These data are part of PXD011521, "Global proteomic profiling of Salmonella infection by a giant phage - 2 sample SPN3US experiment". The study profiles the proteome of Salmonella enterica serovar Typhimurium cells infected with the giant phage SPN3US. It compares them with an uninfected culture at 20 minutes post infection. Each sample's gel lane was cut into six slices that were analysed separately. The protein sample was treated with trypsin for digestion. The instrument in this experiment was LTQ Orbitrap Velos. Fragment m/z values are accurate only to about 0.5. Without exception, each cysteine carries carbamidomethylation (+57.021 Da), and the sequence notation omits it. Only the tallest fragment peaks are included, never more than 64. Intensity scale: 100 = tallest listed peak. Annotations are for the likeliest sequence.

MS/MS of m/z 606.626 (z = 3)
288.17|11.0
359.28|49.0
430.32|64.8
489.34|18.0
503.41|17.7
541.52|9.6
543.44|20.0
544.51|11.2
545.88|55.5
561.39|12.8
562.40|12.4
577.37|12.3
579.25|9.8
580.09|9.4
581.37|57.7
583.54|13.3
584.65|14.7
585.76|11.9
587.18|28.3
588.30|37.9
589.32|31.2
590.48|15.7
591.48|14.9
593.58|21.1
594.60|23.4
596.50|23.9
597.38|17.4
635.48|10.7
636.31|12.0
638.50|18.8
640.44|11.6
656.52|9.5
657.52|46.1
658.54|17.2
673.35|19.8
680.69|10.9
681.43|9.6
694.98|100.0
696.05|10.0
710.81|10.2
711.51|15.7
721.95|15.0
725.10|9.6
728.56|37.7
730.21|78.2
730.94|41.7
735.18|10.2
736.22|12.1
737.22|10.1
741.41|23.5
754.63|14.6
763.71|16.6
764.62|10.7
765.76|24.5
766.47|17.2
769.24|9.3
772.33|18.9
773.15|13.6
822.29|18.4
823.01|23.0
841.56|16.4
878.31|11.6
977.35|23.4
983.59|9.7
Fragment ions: 288.17 y2 +LR, 359.28 y3 +A, 430.32 y4 +A, 543.44 y5 +I, 657.52 y6 +N, 728.56 y7 +A, 841.56 y8 +I, 878.31 b7, 977.35 b8 +V, 489.34 b8++, 545.88 b9++ +I, 581.37 b10++ +A, 638.50 b11++ +N, 694.98 b12++ +I, 730.21 b13++ +A, 640.44 y6-NH3, 711.51 y7-NH3
Best candidate: NCPMMDQ[+0.9840]VIANIAALR (prob. 80%); N[+0.9840]CPMMDQVIANIAALR (prob. 10%)
Neutral mass: 1816.856 Da